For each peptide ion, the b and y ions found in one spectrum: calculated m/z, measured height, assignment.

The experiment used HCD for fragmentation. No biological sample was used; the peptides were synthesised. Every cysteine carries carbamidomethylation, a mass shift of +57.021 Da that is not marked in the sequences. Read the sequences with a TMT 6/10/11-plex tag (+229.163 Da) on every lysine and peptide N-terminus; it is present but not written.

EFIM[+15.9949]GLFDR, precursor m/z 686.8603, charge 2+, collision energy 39
(175.119 999) "y1"
(290.146 40) "y2"
(359.213 430) "b1"
(437.214 30) "y3"
(506.281 300) "b2"
(550.298 20) "y4"
(607.320 100) "y5"
(619.365 240) "b3"
(766.401 30) "b4"
(823.422 50) "b5"
(936.506 20) "b6"
(1198.602 10) "b8"

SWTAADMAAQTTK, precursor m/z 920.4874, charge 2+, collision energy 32
(317.202 450) "b1"
(376.276 500) "y1"
(477.323 350) "y2"
(503.282 350) "b2"
(578.371 420) "y3"
(604.329 430) "b3"
(675.366 390) "b4"
(706.430 310) "y4"
(746.403 280) "b5"
(777.467 390) "y5"
(848.504 300) "y6"
(861.430 999) "b6"
(979.544 619) "y7"
(992.471 300) "b7"
(1063.508 360) "b8"
(1094.571 280) "y8"
(1134.545 250) "b9"
(1165.608 290) "y9"
(1236.646 300) "y10"
(1262.604 190) "b10"
(1337.693 260) "y11"
(1363.651 90) "b11"
(1464.699 50) "b12"
(1523.773 130) "y12"

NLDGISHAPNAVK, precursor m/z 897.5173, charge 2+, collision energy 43
(344.213 729) "b1"
(376.276 699) "y1"
(457.297 240) "b2"
(475.344 270) "y2"
(546.381 170) "y3"
(572.324 999) "b3"
(629.346 569) "b4"
(660.424 200) "y4"
(742.430 500) "b5"
(757.477 689) "y5"
(828.514 310) "y6"
(829.462 539) "b6"
(966.521 270) "b7"
(1037.558 190) "b8"
(1052.605 110) "y8"

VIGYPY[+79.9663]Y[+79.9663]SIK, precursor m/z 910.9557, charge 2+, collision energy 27
(329.239 959) "b1"
(376.276 719) "y1"
(442.323 979) "b2"
(489.360 90) "y2"
(499.344 460) "b3"
(576.392 60) "y3"
(580.256 140) "y6^2"
(661.787 20) "y7^2"
(662.407 999) "b4"
(746.840 90) "y9^2"
(819.422 30) "y4"
(1159.504 599) "y6"
(1245.520 30) "b7"
(1322.567 130) "y7"
(1332.552 20) "b8"
(1379.589 380) "y8"
(1445.636 70) "b9"
(1492.673 270) "y9"

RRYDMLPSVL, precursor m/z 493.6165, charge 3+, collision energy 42
(132.102 280) "y1"
(231.170 40) "y2"
(271.690 30) "b2^2"
(353.222 40) "b3^2"
(386.271 10) "b1"
(410.735 999) "b4^2"
(476.255 270) "b5^2"
(532.797 240) "b6^2"
(581.324 140) "b7^2"
(624.840 90) "b8^2"
(820.463 20) "b4"
(951.503 20) "b5"

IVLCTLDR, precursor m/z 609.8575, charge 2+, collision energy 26
(175.119 999) "y1"
(290.146 30) "y2"
(343.254 370) "b1"
(442.323 180) "b2"
(555.407 140) "b3"
(664.308 80) "y5"
(715.437 110) "b4"
(777.392 170) "y6"
(816.485 190) "b5"
(876.461 490) "y7"
(929.569 100) "b6"
(1044.596 909) "b7"